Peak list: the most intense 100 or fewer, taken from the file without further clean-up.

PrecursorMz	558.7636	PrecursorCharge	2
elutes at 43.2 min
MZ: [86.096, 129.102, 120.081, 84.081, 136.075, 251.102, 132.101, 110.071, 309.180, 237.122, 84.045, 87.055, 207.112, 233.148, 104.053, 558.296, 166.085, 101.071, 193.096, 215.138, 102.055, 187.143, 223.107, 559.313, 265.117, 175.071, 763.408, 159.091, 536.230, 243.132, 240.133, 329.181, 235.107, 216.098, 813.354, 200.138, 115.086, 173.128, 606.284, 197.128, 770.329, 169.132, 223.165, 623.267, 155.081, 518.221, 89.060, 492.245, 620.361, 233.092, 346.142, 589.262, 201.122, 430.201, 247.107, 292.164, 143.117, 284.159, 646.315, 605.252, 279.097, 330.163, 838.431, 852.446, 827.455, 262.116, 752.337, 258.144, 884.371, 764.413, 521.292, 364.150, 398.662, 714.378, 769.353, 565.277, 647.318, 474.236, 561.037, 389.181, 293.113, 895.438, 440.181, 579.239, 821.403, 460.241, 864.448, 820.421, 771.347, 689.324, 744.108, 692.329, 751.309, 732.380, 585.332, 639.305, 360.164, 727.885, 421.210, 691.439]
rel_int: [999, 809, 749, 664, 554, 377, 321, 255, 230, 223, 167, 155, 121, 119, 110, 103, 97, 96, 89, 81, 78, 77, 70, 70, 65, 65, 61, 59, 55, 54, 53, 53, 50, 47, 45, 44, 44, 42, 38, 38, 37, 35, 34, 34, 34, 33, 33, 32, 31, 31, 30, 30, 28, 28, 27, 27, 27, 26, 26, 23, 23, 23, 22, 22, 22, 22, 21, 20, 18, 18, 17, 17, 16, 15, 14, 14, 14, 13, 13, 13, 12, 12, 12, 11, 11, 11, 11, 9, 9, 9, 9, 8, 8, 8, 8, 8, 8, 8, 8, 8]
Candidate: DYKESFNTI - very strong, 99%
Modified residues: none
Elemental formula: C50H73N11O18
Mass error: -0.8 ppm
Explained intensity: 58%
Measured neutral mass: 1115.513 Da
Order not fixed by the main ion series: D1-Y2, K3-E4
Annotated peaks: 132.101 [y1 +I], 233.148 [y2 +T], 838.431 [y7], 279.097 [b2 +DY], 536.230 [b4 +KE], 623.267 [b5 +S], 770.329 [b6 +F], 884.371 [b7 +N], 215.138 [y2-H2O], 329.181 [y3-H2O], 330.163 [y3-NH3], 692.329 [y6-H2O], 820.421 [y7-H2O], 821.403 [y7-NH3], 492.245 [y8-H2O++], 389.181 [b3-H2O], 518.221 [b4-H2O], 605.252 [b5-H2O], 251.102 [a2], 207.112 [int SF-CO], 216.098 [int NT], 235.107 [int SF], 240.133 [int KE-H2O], 258.144 [int KE], 262.116 [int FN], 292.164 [int YK], 364.150 [int ESF], 84.045 [immonium E-H2O], 84.081 [immonium K-NH3], 86.096 [immonium L/I], 87.055 [immonium N], 102.055 [immonium E], 120.081 [immonium F], 136.075 [immonium Y]

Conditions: The sample was sourced from Homo sapiens. Was there a digestion step? No, the peptides were measured without protease treatment. Data were collected on Q Exactive.